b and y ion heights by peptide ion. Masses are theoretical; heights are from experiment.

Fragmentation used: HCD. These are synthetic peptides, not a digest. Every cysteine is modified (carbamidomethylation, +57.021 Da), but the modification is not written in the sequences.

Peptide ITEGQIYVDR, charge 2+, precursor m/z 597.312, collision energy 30
979.484|100 "y8", 850.442|79 "y7", 552.278|66 "y4", 1080.532|48 "y9", 665.362|45 "y5",
215.139|41 "b2", 389.214|18 "y3", 175.119|17 "y1", 793.420|15 "y6", 290.146|14 "y2",
540.770|11 "y9++", 529.262|10 "b5", 642.346|3 "b6", 333.184|2 "y5++", 397.214|2 "y6++",
490.246|2 "y8++", 344.182|1 "b3", 401.203|1 "b4"

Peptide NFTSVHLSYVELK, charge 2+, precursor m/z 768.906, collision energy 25
988.546|100 "y8", 638.351|98 "y11++", 260.197|62 "y2", 262.119|58 "b2", 1277.616|49 "b11",
738.403|45 "y6", 1275.694|45 "y11", 1174.647|42 "y10", 851.487|38 "y7", 711.885|30 "y12++",
147.113|29 "y1", 686.326|27 "b6", 799.410|27 "b7", 1087.615|23 "y9", 363.166|22 "b3",
587.827|20 "y10++", 1148.573|19 "b10", 389.239|18 "y3", 494.777|16 "y8++", 1390.700|15 "b12",
639.312|11 "b11++", 651.371|11 "y5", 450.198|10 "b4", 886.442|10 "b8", 488.308|9 "y4",
544.311|7 "y9++", 1049.505|7 "b9", 549.267|4 "b5", 574.790|3 "b10++", 695.854|2 "b12++"

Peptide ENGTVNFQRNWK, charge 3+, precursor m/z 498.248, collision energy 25
546.291|100 "y8++", 496.757|90 "y7++", 625.325|89 "y10++", 596.815|22 "y9++", 439.735|16 "y6++",
682.347|12 "y11++", 147.113|3 "y1", 244.093|3 "b2", 366.201|3 "y5++", 302.172|2 "y4++",
333.192|2 "y2", 731.395|2 "y5", 992.506|2 "y7", 603.336|1 "y4", 878.463|1 "y6"

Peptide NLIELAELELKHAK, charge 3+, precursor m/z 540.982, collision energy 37
355.209|100 "y3", 1038.594|91 "y9", 228.134|89 "b2", 838.515|85 "y7", 725.430|75 "y6",
967.557|70 "y8", 519.801|61 "y9++", 596.388|57 "y5", 576.343|51 "y10++", 640.864|45 "y11++",
483.304|41 "y4", 218.150|34 "y2", 1151.678|34 "y10", 341.218|31 "b3", 419.761|23 "y7++",
697.406|23 "y12++", 484.282|21 "y8++", 147.113|20 "y1", 1280.721|10 "y11", 702.398|4 "b12++"

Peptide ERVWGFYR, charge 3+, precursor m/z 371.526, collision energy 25
542.272|100 "y4", 338.182|79 "y2", 485.251|43 "y3", 628.320|23 "b5", 175.119|21 "y1",
385.219|19 "b3", 286.151|17 "b2", 243.129|11 "y3++", 492.264|10 "y7++", 571.299|6 "b4",
728.352|4 "y5", 314.664|2 "b5++", 169.595|1 "y2++"

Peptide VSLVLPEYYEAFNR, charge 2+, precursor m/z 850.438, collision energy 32
1188.532|100 "y9", 300.192|35 "b3", 1301.616|21 "y10", 399.260|12 "b4", 962.437|10 "y7",
507.267|7 "y4", 594.770|7 "y9++", 799.373|5 "y6", 1091.479|5 "y8", 1400.684|5 "y11",
187.108|4 "b2", 636.310|3 "y5", 175.119|2 "y1", 436.230|2 "y3", 512.344|2 "b5",
651.312|2 "y10++", 289.162|1 "y2"

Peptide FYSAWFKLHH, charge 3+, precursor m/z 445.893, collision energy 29
136.078|100 "immonium Y", 156.077|91 "y1", 513.269|84 "y8++", 311.139|60 "b2", 681.383|25 "y5",
594.801|23 "y9++", 434.235|22 "y6++", 534.315|15 "y4", 469.753|14 "y7++", 867.462|11 "y6",
938.500|5 "y7", 655.287|2 "b5", 1025.532|2 "y8"

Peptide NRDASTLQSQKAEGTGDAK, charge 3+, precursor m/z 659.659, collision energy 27
880.414|100 "b17++", 218.150|60 "y2", 748.347|30 "y8", 886.438|20 "b8", 147.113|10 "y1",
645.295|10 "b6", 715.355|10 "b13++", 758.379|10 "b7"

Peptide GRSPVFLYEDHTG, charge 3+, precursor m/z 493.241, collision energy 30
644.352|100 "b6", 497.283|73 "b5", 721.279|68 "y6", 558.215|31 "y5", 757.436|28 "b7",
429.173|16 "y4", 314.146|14 "y3", 834.363|14 "y7", 301.162|10 "b3", 361.143|10 "y6++",
981.431|8 "y8", 379.221|4 "b7++"

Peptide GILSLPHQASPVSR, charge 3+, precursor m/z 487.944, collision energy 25
646.359|100 "y12++", 489.759|83 "y9++", 589.817|57 "y11++", 171.113|23 "b2", 546.301|15 "y10++",
441.233|11 "y8++", 616.341|7 "y6", 284.197|6 "b3", 744.400|6 "y7", 458.272|5 "y4",
545.304|4 "y5", 978.512|4 "y9", 371.229|2 "b4", 881.459|2 "y8", 229.640|1 "y4++"

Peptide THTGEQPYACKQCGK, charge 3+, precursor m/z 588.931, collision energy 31
763.840|100 "y13++", 239.114|73 "b2", 1111.502|43 "y9", 654.284|42 "b6", 851.386|38 "y7",
556.255|37 "y9++", 780.349|28 "y6", 713.316|27 "y12++", 620.318|16 "y5", 1014.450|13 "y8",
364.165|12 "y3", 492.223|12 "y4", 340.162|11 "b3", 376.172|11 "b7++", 426.197|11 "y7++",
526.226|9 "b5", 204.134|4 "y2", 327.646|3 "b6++", 390.678|3 "y6++", 781.330|3 "b13++"

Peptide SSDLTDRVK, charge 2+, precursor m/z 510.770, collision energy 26
618.357|100 "y5", 290.098|66 "b3", 423.738|60 "y7++", 846.468|54 "y7", 467.254|43 "y8++",
731.441|38 "y6", 402.282|31 "y3", 517.309|30 "y4", 175.071|28 "b2", 366.224|27 "y6++",
874.427|26 "b8", 147.113|18 "y1", 403.182|14 "b4", 775.358|13 "b7", 619.257|8 "b6",
504.230|7 "b5", 246.181|6 "y2", 388.183|4 "b7++", 933.500|3 "y8"

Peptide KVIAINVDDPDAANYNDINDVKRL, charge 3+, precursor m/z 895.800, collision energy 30
859.429|100 "y15++", 525.376|82 "b5", 1086.590|82 "y9", 968.541|78 "b9", 744.436|67 "y6",
341.255|51 "b3", 857.520|48 "y7", 515.366|46 "y4", 972.547|46 "y8", 1249.654|39 "y10",
288.203|38 "y2", 412.292|36 "b4", 416.298|28 "y3", 753.389|26 "y13++", 1081.011|26 "y19++",
682.352|25 "y11++", 738.487|25 "b7", 1363.696|25 "y11", 625.330|24 "y10++", 974.456|23 "y17++",
1180.621|23 "b11", 228.171|21 "b2", 626.333|21 "b12++", 630.393|21 "y5", 853.514|21 "b8",
429.264|19 "y7++", 590.814|19 "b11++", 639.419|19 "b6", 916.942|16 "y16++", 543.799|15 "y9++",
717.870|13 "y12++", 1137.553|13 "y20++", 1251.658|12 "b12", 1023.990|11 "y18++", 1434.734|11 "y12",
800.404|10 "b15++", 1173.072|10 "y21++", 1322.695|10 "b13", 1229.614|9 "y22++", 486.777|8 "y8++",
718.873|7 "b14++", 372.722|6 "y6++", 1436.738|6 "b14", 661.851|5 "b13++", 810.902|5 "y14++",
1279.148|5 "y23++", 484.774|4 "b9++", 533.301|3 "b10++"

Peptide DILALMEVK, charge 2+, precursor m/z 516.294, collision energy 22
803.470|100 "y7", 229.118|63 "b2", 690.385|58 "y6", 619.348|28 "y5", 342.202|23 "b3",
402.238|21 "y7++", 413.239|14 "b4", 506.264|14 "y4", 246.181|4 "y2", 526.324|4 "b5",
147.113|3 "y1", 375.224|3 "y3", 657.364|2 "b6", 786.407|1 "b7"